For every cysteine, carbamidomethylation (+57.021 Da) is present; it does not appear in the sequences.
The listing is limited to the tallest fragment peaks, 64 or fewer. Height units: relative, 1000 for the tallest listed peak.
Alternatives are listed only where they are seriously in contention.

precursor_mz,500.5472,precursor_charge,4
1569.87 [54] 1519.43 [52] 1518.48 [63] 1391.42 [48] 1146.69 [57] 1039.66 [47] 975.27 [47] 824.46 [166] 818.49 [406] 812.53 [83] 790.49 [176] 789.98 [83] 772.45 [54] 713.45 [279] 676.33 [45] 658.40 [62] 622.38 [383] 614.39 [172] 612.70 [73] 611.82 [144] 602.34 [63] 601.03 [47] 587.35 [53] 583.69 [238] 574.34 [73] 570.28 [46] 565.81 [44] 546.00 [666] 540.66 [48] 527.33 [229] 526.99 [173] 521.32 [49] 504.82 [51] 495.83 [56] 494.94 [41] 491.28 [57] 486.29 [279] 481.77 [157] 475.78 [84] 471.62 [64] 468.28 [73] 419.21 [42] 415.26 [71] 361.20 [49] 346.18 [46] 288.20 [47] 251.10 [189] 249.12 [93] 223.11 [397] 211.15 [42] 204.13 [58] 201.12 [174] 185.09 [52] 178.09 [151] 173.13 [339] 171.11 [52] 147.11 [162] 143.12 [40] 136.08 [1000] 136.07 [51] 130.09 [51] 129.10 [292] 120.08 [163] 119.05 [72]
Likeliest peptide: YSIGPNSKLNLVVKPLEK, 0.99
Mods: none
Precursor mass error: +4.2 ppm
Backbone bonds with an ion: 10 of 17
Protein match: Ubiquitin-like protein 4A (UBL4A, P11441)
Protein's organism: Homo sapiens
Neutral mass: 1998.160 Da
Peak labels: 136.08: Y immonium, 546.00: y15^3, 818.49: y15^2, 223.11: a2, 173.13: SI-28 internal, 129.10: y1-18, 713.45: y6, 486.29: y4, 583.69: y16^3, 527.33: y14^3+i, 251.10: b2, 201.12: SI internal, 526.99: y14^3, 614.39: y5, 147.11: y1, 812.53: y7, 789.98: y14^2, 468.28: y4-18, 612.70: y17^3, 171.11: IG internal, 130.09: y1-17, 1039.66: y9, 346.18: b3-18, 211.15: PL internal, 143.12: IG-28 internal

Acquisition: The sample comes from Homo sapiens. Fragmentation | HCD.